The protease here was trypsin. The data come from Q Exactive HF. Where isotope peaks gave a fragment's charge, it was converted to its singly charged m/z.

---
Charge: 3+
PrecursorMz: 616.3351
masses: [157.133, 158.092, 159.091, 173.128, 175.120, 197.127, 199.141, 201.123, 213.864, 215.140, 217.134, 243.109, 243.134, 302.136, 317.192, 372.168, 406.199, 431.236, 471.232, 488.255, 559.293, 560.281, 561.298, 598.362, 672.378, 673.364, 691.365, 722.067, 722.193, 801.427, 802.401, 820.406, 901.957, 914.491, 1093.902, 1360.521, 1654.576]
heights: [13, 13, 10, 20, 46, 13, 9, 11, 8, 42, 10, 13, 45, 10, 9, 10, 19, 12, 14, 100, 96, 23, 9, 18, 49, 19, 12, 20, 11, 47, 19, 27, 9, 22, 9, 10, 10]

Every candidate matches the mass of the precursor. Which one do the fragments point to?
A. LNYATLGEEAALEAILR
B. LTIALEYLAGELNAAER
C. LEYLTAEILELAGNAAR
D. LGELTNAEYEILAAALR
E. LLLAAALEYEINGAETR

C - LEYLTAEILELAGNAAR.

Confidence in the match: confident, 99%
Labelled peaks:
488.255  y5+
559.293  y6+
672.378  y7+
801.427  y8+
175.120  y1+
243.134  b2+
215.140  a2+
820.406  b7+
914.491  y9+
406.199  b3+
673.364  b6-H2O+
802.401  b7-H2O+
471.232  y5-NH3+
158.092  y1-NH3+
243.109  int(AGN)
431.236  y4+
691.365  b6+
302.136  int(TAE)
317.192  y3+